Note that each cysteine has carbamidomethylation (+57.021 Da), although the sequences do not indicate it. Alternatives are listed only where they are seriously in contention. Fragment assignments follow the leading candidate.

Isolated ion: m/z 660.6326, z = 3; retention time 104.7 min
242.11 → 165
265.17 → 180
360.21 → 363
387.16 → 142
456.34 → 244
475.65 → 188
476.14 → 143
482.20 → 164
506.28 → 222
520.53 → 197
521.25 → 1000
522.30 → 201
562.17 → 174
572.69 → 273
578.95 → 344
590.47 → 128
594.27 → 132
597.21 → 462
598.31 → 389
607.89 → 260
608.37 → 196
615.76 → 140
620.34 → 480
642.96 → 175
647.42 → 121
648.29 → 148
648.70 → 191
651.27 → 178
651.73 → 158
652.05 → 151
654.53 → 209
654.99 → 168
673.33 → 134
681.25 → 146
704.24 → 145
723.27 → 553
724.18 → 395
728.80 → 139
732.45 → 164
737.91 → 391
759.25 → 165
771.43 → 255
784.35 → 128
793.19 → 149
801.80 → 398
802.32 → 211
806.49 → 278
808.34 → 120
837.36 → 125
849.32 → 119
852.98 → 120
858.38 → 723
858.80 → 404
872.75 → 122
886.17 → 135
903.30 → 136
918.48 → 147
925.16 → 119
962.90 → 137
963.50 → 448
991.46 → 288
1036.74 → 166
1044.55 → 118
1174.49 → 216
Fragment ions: y4 = 521.25; y5 = 620.34; y6 = 806.49; y10++ = 615.76; y11++ = 673.33; y12++ = 737.91; y13++ = 801.80; y14++ = 858.38; b2 = 265.17; b4 = 506.28; b10 = 1174.49; b3-H2O = 360.21; prec-H2O+++ = 654.99; y4 iso1 = 522.30
First choice: YTIQEDGHTEWVSCVR (prob. 0.99)
Chemical formula: C85H126N24O29S | Precursor mass error: -4.2 ppm | Explained intensity: 33% | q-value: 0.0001 | Source protein: Guanine nucleotide-binding protein subunit beta-like protein (AB1Y20_019284, A0AB34JS27) | Protein positions: 139-154 | Species: Prymnesium parvum | Neutral mass: 1978.876 Da | Stretches of unproven order: Y1-T2, G7-E10, S13-R16

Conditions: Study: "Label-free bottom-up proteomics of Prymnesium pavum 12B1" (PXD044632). The sample was obtained from Prymnesium parvum. Recorded for this sample: strain: 12B1; material: lyophilized cell pellet; extract: tryptic peptides (urea/SDS lysate). enzyme=trypsin. Setup: Orbitrap Fusion, CID. Fragment tolerance: 0.5 m/z.